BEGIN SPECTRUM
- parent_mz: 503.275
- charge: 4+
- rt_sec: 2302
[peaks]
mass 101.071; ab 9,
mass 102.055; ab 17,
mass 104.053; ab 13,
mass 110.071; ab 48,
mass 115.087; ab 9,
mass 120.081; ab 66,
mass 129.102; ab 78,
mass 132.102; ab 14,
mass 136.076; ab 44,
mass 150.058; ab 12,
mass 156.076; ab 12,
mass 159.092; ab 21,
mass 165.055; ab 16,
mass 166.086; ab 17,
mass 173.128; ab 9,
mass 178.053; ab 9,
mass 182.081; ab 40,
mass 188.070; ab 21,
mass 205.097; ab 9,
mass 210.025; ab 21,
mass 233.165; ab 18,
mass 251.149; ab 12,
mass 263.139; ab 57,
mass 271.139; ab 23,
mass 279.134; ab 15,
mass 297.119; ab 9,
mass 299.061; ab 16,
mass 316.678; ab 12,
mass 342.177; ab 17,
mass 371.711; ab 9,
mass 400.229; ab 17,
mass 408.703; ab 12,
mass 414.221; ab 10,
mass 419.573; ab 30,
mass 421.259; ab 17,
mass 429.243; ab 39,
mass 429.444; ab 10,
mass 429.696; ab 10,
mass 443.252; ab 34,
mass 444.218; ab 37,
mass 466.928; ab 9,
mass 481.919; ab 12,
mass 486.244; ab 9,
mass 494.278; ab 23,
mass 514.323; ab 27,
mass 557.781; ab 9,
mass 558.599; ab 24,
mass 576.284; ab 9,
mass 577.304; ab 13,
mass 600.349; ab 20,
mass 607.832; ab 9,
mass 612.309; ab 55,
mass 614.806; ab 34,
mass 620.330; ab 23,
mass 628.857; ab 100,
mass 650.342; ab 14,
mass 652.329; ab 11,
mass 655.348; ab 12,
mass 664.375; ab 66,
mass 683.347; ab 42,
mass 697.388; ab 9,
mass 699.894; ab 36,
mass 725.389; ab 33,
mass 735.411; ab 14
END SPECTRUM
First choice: ERSAPAAAGGDKEAAARRLL
Confidence: 90%
Formula: C83H144N30O28
Calculated monoisotopic mass: 2009.0766 Da
Backbone bonds with an ion: 8 of 19
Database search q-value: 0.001
Taxon: Homo sapiens
Peak assignments:
- 102.055: a_1
- 132.102: y_1
- 271.139: b_5(2+)
- 342.177: b_7(2+)
- 419.573: y_12(3+)
- 443.252: y_13(3+)
- 444.218: b_4
- 466.928: y_14(3+)
- 514.323: y_9(2+)
- 600.349: y_11(2+)
- 612.309: b_6
- 628.857: y_12(2+)
- 655.348: a_7
- 664.375: y_13(2+)
- 683.347: b_7
- 699.894: y_14(2+)
- 735.411: y_15(2+)

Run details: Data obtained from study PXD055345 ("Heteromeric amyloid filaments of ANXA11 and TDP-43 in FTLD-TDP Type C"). The sample material stems from Homo sapiens. Proteins were digested with chymotrypsin. Measured on Q Exactive Plus (HCD).